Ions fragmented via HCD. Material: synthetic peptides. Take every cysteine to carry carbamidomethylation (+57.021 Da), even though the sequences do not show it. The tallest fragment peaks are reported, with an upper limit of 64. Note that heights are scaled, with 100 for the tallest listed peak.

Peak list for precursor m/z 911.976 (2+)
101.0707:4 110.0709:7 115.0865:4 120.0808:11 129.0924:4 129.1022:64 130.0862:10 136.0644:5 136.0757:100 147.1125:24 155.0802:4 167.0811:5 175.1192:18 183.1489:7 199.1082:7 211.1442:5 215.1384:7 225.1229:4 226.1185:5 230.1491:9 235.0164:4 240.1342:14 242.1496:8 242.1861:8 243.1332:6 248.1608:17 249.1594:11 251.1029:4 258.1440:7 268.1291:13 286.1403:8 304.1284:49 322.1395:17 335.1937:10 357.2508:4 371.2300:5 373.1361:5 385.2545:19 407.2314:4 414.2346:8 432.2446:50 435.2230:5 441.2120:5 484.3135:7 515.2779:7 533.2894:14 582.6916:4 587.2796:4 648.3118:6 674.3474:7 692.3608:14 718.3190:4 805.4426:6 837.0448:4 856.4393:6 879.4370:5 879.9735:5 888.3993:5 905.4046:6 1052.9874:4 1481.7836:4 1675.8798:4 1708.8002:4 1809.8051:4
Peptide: ASYIKELLQEDTPSTK
Confidence in the match: confident
Competing matches: -
Modifications: none | Chemical formula: C80H131N19O29 | Monoisotopic mass: 1821.9360 Da | Explained intensity: 75% | Cleavages seen: 10 of 15 | Residues whose order the peaks leave open: A1-Y3, K5-E6, L8-E10
Explained peaks: Imm-Q 101.07; y1-H2O 129.10; y1-NH3 130.09; Imm-Y 136.08; y1 147.11; int TP 199.11; int EL-CO 215.14; int EL-H2O 225.12; y2-H2O 230.15; int KE-H2O 240.13; int LQ 242.15; int IK 242.19; int EL 243.13; y2 248.16; int SY 251.10; int KE 258.14; int TPS-H2O 268.13; int TPS 286.14; b3-H2O 304.13; b3 322.14; y3 335.19; int IKE 371.23; int QED 373.14; a4 407.23; y4-H2O 414.23; y4 432.24; b4 435.22; int IKEL 484.31; y5-H2O 515.28; y5 533.29; y6 648.31; b6-H2O 674.35; b6 692.36; b7 805.44; y8-NH3 888.40